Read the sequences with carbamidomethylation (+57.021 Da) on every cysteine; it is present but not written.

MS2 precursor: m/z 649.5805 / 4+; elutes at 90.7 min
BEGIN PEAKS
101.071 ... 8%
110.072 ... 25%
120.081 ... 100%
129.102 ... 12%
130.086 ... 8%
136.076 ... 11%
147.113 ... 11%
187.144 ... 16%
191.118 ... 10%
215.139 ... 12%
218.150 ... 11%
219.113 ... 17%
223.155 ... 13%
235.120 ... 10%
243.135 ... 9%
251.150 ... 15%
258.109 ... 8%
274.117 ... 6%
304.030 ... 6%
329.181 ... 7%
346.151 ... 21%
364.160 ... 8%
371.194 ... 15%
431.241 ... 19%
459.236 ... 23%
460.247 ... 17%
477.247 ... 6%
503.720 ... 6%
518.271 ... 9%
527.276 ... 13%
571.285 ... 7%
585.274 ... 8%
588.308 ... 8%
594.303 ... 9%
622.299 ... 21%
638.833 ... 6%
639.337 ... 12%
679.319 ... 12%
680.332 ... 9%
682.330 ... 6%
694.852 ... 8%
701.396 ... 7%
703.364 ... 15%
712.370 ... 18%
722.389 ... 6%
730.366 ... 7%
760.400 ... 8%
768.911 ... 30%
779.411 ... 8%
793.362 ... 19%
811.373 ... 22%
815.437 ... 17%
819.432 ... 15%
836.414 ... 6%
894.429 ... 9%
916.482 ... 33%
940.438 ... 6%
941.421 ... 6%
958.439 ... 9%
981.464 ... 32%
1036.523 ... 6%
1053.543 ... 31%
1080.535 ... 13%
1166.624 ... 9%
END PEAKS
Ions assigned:
147.113	y1 +K
218.150	y2 +A
460.247	y4 +NQ
588.308	y5 +Q
701.396	y6 +L
815.437	y7 +N
916.482	y8 +T
1053.543	y9 +H
527.276	y9 2+
1166.624	y10 +I
712.370	y12 2+ +EQ
768.911	y13 2+ +L
819.432	y14 2+ +T
364.160	b3 +EPH
477.247	b4 +I
811.373	b7 +YGN
958.439	b8 +F
594.303	b15 3+
129.102	y1-H2O
130.086	y1-NH3
329.181	y3-NH3
571.285	y5-NH3
1036.523	y9-NH3
518.271	y9-H2O 2+
638.833	y11-H2O 2+
639.337	y11-NH3 2+
703.364	y12-H2O 2+
760.400	y13-NH3 2+
346.151	b3-H2O
459.236	b4-H2O
622.299	b5-H2O
679.319	b6-H2O
793.362	b7-H2O
940.438	b8-H2O
941.421	b8-NH3
187.144	int(TL-CO)
215.139	int(TL)
223.155	int(HI-CO)
235.120	int(PH)
243.135	int(LE)
251.150	int(HI)
258.109	int(EQ)
371.194	int(LEQ)
682.330	int(PHIYGN)
101.071	immonium Q
110.072	immonium H
120.081	immonium F
136.076	immonium Y
Candidates, best first:
- EPHIYGNFTLEQIHTNLQNQAK - secure, 99%
Molecular formula: C115H175N33O36
Error: +2.0 ppm
Species: Helicobacter cinaedi
Measured neutral mass: 2594.293 Da

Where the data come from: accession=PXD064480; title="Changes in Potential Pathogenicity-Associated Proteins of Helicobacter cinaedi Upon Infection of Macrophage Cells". In terms of species, the sample is from Helicobacter cinaedi CCUG 18818 = ATCC BAA-847. Conditions of this sample: strain: ATCC BAA-847. Digestion of the proteins employed trypsin. The measurements were made on Q Exactive HF.